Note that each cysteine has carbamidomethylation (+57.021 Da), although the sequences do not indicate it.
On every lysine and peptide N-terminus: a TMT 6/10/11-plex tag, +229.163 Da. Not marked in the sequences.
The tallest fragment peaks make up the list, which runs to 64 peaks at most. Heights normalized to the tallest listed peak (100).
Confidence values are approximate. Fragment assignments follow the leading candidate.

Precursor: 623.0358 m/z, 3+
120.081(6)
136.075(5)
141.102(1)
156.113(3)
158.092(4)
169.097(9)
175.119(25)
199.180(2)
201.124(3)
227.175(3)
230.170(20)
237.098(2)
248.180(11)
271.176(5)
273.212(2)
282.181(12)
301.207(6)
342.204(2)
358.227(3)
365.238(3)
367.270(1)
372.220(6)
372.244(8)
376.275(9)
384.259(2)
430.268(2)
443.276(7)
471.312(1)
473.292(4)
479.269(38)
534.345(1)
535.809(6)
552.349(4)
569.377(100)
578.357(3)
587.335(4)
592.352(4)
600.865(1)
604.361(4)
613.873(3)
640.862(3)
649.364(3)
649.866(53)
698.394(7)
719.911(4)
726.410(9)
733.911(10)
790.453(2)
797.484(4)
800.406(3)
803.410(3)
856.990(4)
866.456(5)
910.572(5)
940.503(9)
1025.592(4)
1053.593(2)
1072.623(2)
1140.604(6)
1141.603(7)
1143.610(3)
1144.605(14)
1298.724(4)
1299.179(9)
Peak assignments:
175.119: y1 +R
569.377: y5
797.484: y7 +LD
910.572: y8 +I
1025.592: y9 +D
301.207: b1 +A
372.244: b2 +A
473.292: b3 +T
587.335: b4 +N
372.220: b5(2+) +R
479.269: b7(2+) +VD
535.809: b8(2+) +I
592.352: b9(2+) +L
1298.724: b10 +D
649.866: b10(2+)
698.394: b11(2+) +P
733.911: b12(2+) +A
790.453: b13(2+) +L
158.092: y1-NH3
271.176: y2-NH3
384.259: y3-NH3
552.349: y5-NH3
726.410: b5-NH3
940.503: b7-NH3
1053.593: b8-NH3
640.862: b10-H2O(2+)
273.212: a1
141.102: int PA-CO
169.097: int PA
199.180: int IL-CO
227.175: int IL
282.181: int PAL
342.204: int DIL
230.170: whole tag
Potential peptides:
  AATNRVDILDPALLR (0.99)
Mods: only the fixed ones
Chemical formula: C79[13C]4H144N23[15N]O24
Theoretical neutral mass: 1866.0890 Da
Bonds covered: 14 of 14
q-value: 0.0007
Species: Homo sapiens
Neutral mass: 1866.086 Da

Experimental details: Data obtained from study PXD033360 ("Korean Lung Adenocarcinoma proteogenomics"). Sampled organism(s): Homo sapiens. Recorded for this sample: material: lung tissue; clinical group: never-smoker lung adenocarcinoma without EGFR or ALK alteration; extract: tryptic peptides, high-pH reversed-phase fraction, global proteome; fraction: 19. The peptides result from digestion with trypsin. Peptides were fragmented with HCD and the spectra were recorded on Q Exactive.